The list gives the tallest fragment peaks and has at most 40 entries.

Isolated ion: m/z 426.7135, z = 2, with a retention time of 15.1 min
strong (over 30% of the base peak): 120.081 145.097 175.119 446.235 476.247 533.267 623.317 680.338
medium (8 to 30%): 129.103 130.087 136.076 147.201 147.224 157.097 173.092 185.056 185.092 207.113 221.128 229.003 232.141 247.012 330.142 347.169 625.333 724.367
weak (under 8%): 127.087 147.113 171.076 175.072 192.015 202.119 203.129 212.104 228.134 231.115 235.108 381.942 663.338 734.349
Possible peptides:
1) ATFSVD[+57.0215]R, 75%
2) something else, 25%
Measured neutral mass: 851.412 Da
Assignments: {"imm. F": 120.081, "a_2": 145.097, "b_2": 173.092, "y_1": 175.119, "internal FS-CO": 207.113, "internal FS": 235.108, "y_2-NH3": 330.142, "y_2": 347.169, "y_3": 446.235, "y_4": 533.267, "y_5": 680.338}

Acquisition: The enzyme used for digestion was trypsin. Fragmentation by HCD; spectra measured on Orbitrap Fusion Lumos.